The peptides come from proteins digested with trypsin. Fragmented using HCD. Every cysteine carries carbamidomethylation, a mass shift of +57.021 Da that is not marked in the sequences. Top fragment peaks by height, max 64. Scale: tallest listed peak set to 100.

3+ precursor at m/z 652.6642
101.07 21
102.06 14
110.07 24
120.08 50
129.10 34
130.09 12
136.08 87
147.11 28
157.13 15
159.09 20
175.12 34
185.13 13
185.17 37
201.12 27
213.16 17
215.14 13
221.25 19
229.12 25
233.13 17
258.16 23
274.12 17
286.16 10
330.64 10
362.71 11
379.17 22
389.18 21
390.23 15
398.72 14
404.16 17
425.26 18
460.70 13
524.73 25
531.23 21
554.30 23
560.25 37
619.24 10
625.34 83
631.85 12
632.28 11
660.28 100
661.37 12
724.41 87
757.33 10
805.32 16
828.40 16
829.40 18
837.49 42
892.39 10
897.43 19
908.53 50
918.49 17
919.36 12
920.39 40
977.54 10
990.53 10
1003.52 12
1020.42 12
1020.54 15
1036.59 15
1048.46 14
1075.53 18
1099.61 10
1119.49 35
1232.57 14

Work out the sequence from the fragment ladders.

The precursor, m/z 652.6642 with charge state 3+, has neutral mass 1954.971 Da.

y series, C-terminal end first, starting from the mass of water plus a proton (19.018):
y1 175.12: +156.10 = R
y3 425.26: +250.14 = a gap that may be H + L/I (this step gives no order)
y4 554.30: +129.04 = E
y5 625.34: +71.04 = A
y6 724.41: +99.07 = V
y7 837.49: +113.08 = L/I
y8 908.53: +71.04 = A
y9 1036.59: +128.06 = Q
Beyond the last y ion, up to the whole peptide (MH+): 919.39 = unidentified residues

Reading from the N-terminal end, the b series starts at a proton (1.007):
b ion 531.23: +530.22 = unidentified residues
b ion 660.28: +129.05 = E
b ion 757.33: +97.05 = P
b ion 920.39: +163.06 = Y
b ion 1048.46: +128.07 = Q
b ion 1119.49: +71.03 = A
b ion 1232.57: +113.08 = L/I

That gives (530.22 Da)EPYQALVAE(250.14 Da)R; these steps do not settle the rest. Mass does not tell L from I, so L stands for either.

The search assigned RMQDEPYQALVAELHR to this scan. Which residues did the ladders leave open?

RMQD weighs 530.227, for the gap of 530.22.
LH weighs 250.143, for the gap of 250.14.
Peptide mass: 1954.968 Da (calculated).

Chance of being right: 99%
Peak labels: {"Imm-Q": 101.07, "Imm-E": 102.06, "Imm-H": 110.07, "Imm-Y": 136.08, "int(AL-CO)": 157.13, "y1": 175.12, "int(AL)": 185.13, "int(LV-CO)": 185.17, "int(LV)": 213.16, "b5^2+": 330.64, "y6^2+": 362.71, "b6^2+": 379.17, "int(PYQ)": 389.18, "y3": 425.26, "b7^2+": 460.70, "b8^2+": 524.73, "b4": 531.23, "y4": 554.30, "b9^2+": 560.25, "y5": 625.34, "a5": 632.28, "b5": 660.28, "y6": 724.41, "b6": 757.33, "y7": 837.49, "a7": 892.39, "y8": 908.53, "b7": 920.39, "y9": 1036.59, "b8": 1048.46, "b9": 1119.49, "b10": 1232.57}